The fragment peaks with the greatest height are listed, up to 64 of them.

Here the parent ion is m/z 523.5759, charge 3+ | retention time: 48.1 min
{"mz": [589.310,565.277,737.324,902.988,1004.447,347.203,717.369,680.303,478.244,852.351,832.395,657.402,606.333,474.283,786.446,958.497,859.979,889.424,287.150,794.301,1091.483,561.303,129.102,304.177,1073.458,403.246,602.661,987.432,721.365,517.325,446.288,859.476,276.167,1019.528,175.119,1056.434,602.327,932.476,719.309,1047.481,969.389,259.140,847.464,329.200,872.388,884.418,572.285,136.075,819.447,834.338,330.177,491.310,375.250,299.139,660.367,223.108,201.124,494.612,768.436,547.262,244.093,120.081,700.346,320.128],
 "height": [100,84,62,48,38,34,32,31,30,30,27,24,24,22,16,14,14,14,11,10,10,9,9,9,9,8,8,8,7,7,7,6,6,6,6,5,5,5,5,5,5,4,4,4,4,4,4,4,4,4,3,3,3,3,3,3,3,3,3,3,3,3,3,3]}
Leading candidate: FRVADQDGDSMATR 99%
Modified residues: none; Elemental formula: C63H101N21O24S; Error: +0.6 ppm; Bond coverage: 12 of 13; Protein's organism: Mus musculus; Order not shown by the fragments: F1-R2
Peak labels: 589.310 -> b5, 565.277 -> y5, 737.324 -> y7, 1004.447 -> b9, 347.203 -> y3, 717.369 -> b6, 680.303 -> y6, 478.244 -> y4, 852.351 -> y8, 832.395 -> b7, 474.283 -> b4, 889.424 -> b8, 287.150 -> b2-17, 1091.483 -> b10, 304.177 -> b2, 1073.458 -> b10-18, 403.246 -> b3, 446.288 -> a4, 276.167 -> y2, 175.119 -> y1, 719.309 -> y7-18, 259.140 -> y2-17, 872.388 -> b8-17, 572.285 -> b5-17, 834.338 -> y8-18, 330.177 -> y3-17, 375.250 -> a3, 547.262 -> y5-18, 244.093 -> internal DQ, 120.081 -> immonium F, 700.346 -> b6-17

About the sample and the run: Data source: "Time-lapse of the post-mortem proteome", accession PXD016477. The sample comes from Mus musculus. Conditions of this sample: strain: CBB6F1; material: mandible (dentary); genotype: wild type; treatment: post-mortem at 21 °C; time: 24 h post-mortem. Digestion was done with trypsin. Recorded on Q Exactive.